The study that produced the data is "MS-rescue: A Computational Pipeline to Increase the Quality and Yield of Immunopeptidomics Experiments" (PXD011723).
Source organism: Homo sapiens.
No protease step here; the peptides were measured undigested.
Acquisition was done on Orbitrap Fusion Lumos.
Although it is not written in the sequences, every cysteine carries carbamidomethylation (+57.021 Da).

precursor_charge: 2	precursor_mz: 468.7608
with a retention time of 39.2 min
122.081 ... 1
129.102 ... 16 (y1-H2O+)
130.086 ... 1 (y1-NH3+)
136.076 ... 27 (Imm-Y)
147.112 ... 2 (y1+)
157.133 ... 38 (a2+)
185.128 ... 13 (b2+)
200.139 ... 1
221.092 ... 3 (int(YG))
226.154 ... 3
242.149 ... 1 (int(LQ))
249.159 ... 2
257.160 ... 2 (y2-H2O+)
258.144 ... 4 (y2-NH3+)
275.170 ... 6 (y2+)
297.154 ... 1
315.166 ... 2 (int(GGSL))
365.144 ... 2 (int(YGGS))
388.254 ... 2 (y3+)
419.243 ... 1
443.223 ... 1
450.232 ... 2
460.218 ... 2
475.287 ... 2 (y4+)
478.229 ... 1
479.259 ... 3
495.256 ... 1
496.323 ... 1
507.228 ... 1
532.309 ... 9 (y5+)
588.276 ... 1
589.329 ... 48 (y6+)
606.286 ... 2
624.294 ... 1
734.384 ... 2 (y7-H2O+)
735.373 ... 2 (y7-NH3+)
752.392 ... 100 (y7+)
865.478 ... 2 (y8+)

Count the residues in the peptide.
Residues: 9.

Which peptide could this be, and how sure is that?
ALYGGSLQK 0.99

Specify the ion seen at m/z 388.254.
For m/z 388.254, the assignment is y3+: the last 3 residues (LQK), charge 1+.